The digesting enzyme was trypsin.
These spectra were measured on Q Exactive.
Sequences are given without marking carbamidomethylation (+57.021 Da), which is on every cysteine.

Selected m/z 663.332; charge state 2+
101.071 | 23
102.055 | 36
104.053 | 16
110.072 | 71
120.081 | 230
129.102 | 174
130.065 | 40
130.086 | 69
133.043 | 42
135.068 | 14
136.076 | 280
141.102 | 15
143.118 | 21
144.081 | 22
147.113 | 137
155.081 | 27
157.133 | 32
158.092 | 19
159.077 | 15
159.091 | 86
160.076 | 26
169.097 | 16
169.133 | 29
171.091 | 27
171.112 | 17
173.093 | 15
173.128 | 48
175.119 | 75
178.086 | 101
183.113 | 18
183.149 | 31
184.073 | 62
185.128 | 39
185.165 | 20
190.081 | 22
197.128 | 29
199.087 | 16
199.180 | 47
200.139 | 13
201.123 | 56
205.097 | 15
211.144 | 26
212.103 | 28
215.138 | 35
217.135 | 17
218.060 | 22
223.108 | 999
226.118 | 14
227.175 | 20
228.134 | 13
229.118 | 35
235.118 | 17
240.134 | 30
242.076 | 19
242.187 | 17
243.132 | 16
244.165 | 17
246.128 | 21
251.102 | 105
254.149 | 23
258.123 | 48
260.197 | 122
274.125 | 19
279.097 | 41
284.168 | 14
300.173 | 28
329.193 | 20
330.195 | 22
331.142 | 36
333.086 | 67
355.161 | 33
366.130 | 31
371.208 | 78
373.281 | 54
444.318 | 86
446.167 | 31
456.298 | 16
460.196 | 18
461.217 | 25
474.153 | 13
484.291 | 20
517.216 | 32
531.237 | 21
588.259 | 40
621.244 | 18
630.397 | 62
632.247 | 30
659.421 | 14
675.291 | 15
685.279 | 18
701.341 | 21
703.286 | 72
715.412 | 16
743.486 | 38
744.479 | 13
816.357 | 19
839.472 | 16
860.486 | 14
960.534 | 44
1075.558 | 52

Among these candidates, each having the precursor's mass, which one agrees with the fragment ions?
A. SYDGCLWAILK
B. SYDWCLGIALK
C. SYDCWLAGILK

Selected: A, SYDGCLWAILK.

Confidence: 99%
Interpreted peaks: 129.102 = y1-H2O; 130.086 = y1-NH3; 133.043 = imm(C(cam)); 136.076 = imm(Y); 147.113 = y1; 157.133 = int AI-CO; 159.091 = imm(W); 185.128 = int AI; 199.180 = int IL-CO; 218.060 = int GC; 223.108 = a2; 227.175 = int IL; 242.187 = y2-H2O; 251.102 = b2; 258.123 = int WA; 260.197 = y2; 279.097 = int YD; 300.173 = int LW; 331.142 = int GCL; 333.086 = int DGC; 366.130 = b3; 371.208 = int LWA; 373.281 = y3; 444.318 = y4; 446.167 = int DGCL; 484.291 = int LWAI; 531.237 = int CLWA; 630.397 = y5; 743.486 = y6; 960.534 = y8; 1075.558 = y9